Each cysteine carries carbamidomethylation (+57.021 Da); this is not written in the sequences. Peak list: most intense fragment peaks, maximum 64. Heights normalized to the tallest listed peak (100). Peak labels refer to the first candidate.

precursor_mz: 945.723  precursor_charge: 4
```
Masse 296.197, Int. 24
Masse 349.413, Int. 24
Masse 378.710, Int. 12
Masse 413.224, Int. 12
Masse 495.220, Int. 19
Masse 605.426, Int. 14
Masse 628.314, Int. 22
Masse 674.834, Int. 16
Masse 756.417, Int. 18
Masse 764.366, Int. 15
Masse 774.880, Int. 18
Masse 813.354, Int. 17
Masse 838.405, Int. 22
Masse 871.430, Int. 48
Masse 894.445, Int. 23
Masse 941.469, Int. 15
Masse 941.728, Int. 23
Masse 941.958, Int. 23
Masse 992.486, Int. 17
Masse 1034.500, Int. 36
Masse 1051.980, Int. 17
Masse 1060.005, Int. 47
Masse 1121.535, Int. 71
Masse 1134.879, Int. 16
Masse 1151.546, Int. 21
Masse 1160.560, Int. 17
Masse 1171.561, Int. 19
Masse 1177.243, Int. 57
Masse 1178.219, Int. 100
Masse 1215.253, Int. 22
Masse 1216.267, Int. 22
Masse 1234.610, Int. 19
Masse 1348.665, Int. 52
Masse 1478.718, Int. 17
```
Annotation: y3 +HTR 413.224; y5 +TN 628.314; y6 +K 756.417; y6++ 378.710; y7 +D 871.430; y8 +Y 1034.500; y9 +S 1121.535; y10 +L 1234.610; y11 +N 1348.665; y11++ 674.834; y13++ +SL 774.880; y31+++ 1177.243; b4 495.220; b7 +GFN 813.354; b14++ 764.366; b16++ +FL 894.445; b19++ +TDD 1060.005; b21-NH3++ 1151.546; parent-NH3++++ 941.469
ID: HIEDGFNPGARIGYFLTDDLSLNLSYDKTNHTR
Match confidence: 90%
Also possible: none found
PTMs: none
Formula: C167H251N47O54
Theoretical neutral mass: 3778.8340 Da
Matched intensity: 59%
Bond coverage: 15 of 32
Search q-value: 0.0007

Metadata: The peptides result from digestion with trypsin. Instrument | Q Exactive.